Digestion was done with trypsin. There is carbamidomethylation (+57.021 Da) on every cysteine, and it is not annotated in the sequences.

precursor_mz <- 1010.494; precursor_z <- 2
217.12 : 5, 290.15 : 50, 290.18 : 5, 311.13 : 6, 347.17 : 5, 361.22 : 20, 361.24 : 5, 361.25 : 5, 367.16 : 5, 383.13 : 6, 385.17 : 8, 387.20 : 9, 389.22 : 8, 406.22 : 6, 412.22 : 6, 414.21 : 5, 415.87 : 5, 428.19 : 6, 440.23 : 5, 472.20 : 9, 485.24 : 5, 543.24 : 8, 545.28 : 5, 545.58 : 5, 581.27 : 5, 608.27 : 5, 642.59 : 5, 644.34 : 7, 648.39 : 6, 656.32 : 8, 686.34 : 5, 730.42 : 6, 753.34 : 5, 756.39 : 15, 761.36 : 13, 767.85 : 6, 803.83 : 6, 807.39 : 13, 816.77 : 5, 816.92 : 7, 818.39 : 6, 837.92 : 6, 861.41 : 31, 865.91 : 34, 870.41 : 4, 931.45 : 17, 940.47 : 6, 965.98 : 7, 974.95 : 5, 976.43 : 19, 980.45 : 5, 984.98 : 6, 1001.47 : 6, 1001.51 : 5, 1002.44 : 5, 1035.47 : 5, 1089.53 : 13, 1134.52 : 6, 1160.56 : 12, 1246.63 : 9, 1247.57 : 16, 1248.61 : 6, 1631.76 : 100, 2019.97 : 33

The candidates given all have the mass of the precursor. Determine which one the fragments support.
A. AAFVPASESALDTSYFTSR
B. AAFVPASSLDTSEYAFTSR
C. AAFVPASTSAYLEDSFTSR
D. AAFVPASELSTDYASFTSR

AAFVPASESALDTSYFTSR, labeled A. Matching b and y ions: 13 for A, 7 for B, 7 for C and 9 for D.

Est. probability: 0.99
Identified fragments:
- 290.15: b3
- 361.22: a4
- 385.17: int. PASE
- 389.22: b4
- 543.24: int. PASESA
- 644.34: b7
- 767.85: y14++
- 807.39: y15-H2O++
- 861.41: y7
- 865.91: y16++
- 931.45: b10
- 965.98: y18-H2O++
- 974.95: y18++
- 976.43: y8
- 1001.47: parent-H2O++
- 1089.53: y9
- 1160.56: y10
- 1247.57: y11
- 1631.76: y15
- 2019.97: parent